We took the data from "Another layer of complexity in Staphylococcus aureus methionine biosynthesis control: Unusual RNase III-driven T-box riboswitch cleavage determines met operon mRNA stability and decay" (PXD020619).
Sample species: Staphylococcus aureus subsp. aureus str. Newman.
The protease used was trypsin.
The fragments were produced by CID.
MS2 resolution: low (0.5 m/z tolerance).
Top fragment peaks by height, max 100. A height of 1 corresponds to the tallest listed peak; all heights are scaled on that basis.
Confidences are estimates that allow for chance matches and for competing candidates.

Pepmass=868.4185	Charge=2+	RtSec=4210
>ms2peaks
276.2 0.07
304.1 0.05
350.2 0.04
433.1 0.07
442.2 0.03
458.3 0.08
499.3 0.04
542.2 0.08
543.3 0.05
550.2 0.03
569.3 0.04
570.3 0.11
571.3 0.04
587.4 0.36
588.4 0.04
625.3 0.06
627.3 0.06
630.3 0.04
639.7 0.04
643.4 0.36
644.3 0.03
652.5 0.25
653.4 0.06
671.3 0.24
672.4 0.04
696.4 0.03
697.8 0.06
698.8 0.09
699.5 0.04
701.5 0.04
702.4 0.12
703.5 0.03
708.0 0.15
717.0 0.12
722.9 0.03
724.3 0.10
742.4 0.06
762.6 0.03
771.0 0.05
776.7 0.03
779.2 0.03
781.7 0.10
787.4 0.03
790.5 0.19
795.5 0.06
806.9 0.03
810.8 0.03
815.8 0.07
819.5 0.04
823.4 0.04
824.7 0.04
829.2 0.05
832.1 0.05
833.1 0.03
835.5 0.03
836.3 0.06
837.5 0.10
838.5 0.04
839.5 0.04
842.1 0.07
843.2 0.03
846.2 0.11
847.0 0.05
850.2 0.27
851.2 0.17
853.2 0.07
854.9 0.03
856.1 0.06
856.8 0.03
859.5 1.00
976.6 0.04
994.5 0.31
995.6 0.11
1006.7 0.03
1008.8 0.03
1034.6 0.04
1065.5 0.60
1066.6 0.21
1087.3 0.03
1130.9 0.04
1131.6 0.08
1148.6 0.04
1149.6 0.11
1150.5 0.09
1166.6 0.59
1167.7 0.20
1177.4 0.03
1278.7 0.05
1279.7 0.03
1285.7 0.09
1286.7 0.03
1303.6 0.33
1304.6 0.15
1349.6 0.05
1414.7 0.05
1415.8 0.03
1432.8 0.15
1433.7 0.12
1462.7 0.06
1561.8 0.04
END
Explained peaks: 458.3 -> y4 | 587.4 -> y5 | 702.4 -> y6 | 994.5 -> y8 | 1065.5 -> y9 | 1166.6 -> y10 | 1303.6 -> y11 | 652.5 -> y11(2+) | 1432.8 -> y12 | 717.0 -> y12(2+) | 790.5 -> y13(2+) | 433.1 -> b3 | 570.3 -> b4 | 671.3 -> b5 | 742.4 -> b6 | 1034.6 -> b8 | 1278.7 -> b10 | 1349.6 -> b11 | 1462.7 -> b12 | 569.3 -> y5-18 | 976.6 -> y8-18 | 1148.6 -> y10-18 | 1285.7 -> y11-18 | 1414.7 -> y12-18 | 708.0 -> y12-18(2+) | 724.3 -> b6-18 | 1131.6 -> b9-18 | 276.2 -> a2 | 542.2 -> a4 | 643.4 -> y11-18(2+) or a5 | 1149.6 -> b9 or y10-17 | 859.5 -> parent-18(2+) | 571.3 -> b4 iso1 | 588.4 -> y5 iso1 | 672.4 -> b5 iso1 | 703.5 -> y6 iso1 | 995.6 -> y8 iso1 | 1066.6 -> y9 iso1 | 1167.7 -> y10 iso1 | 1279.7 -> b10 iso1 | 1304.6 -> y11 iso1 | 1415.8 -> y12-18 iso1 | 1433.7 -> y12 iso1
Possible peptides:
1. (cam)-VFEHTAEYDEAIVR, probability 85%
Formula: C77H114N20O26
Theoretical neutral mass: 1734.8213 Da
Precursor mass error: +0.7 ppm
Intensity explained: 70%
Cleavages seen: 11 of 13
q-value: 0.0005
Residues the ladder does not order: E7-Y8, V13-R14